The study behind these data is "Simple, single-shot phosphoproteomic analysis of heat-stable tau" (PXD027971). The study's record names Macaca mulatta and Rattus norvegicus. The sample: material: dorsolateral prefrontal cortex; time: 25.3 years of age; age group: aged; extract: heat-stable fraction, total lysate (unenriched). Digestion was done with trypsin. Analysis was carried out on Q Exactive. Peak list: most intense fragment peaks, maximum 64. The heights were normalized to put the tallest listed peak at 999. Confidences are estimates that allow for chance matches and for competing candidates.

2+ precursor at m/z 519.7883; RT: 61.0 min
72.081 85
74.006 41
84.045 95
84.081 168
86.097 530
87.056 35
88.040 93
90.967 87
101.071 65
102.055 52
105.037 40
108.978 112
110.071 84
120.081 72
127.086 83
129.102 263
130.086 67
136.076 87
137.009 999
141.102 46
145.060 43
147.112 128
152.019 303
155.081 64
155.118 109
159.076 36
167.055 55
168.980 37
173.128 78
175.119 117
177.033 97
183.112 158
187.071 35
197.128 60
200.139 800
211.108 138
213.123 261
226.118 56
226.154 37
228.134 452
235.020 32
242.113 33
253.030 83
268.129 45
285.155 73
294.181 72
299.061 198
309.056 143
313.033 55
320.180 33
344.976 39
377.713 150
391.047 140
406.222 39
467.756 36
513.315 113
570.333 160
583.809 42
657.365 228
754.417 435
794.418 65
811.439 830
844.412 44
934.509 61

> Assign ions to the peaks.
- y1 +R, 175.119
- y4 +PQL, 513.315
- y5 +G, 570.333
- y6 +S, 657.365
- y7 +P, 754.417
- y7^2, 377.713
- y8 +G, 811.439
- y8^2, 406.222
- b2 +NL, 228.134
- b3 +G, 285.155
- y6-18^2, 320.180
- y8-17, 794.418
- b2-17, 211.108
- b3-17, 268.129
- a1, 87.056
- a2, 200.139
- int(GP-28), 127.086
- int(SG), 145.060
- int(GP), 155.081
- int(PQ), 226.118
- int(GPS), 242.113
- Imm-Q-17, 84.045
- Imm-L/I, 86.097
- Imm-Q, 101.071

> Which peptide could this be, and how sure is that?
NLGPSGPQLR (very strong, 99%)